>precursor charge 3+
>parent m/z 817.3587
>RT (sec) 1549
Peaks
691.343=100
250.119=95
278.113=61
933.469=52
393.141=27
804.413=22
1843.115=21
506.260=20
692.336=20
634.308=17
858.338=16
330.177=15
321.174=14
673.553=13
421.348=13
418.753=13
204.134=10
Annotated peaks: y3 +SSK = 321.174 | y5 +AN = 506.260 | y7 +GA = 634.308 | y8 +G = 691.343 | y9 +I = 804.413 | y10 +E = 933.469 | b2 +NY = 278.113 | b3 +D = 393.141 | a2 = 250.119
Candidates: {"NYDYIC(cam)DKGEC(cam)VEIGGAANSSK": "90%"}
Chemical formula: C101H156N28O39S2 | Calculated monoisotopic mass: 2449.0526 Da | Backbone bonds with an ion: 8 of 21 | Protein match: UDP-N-acetylenolpyruvoylglucosamine reductase (murB, A0ABD7CEN1) | Protein positions: 59-80 | Taxon: Helicobacter pylori | Neutral mass: 2449.054 Da

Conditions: Experimental condition: organism: Helicobacter pylori. The enzyme used for digestion was trypsin.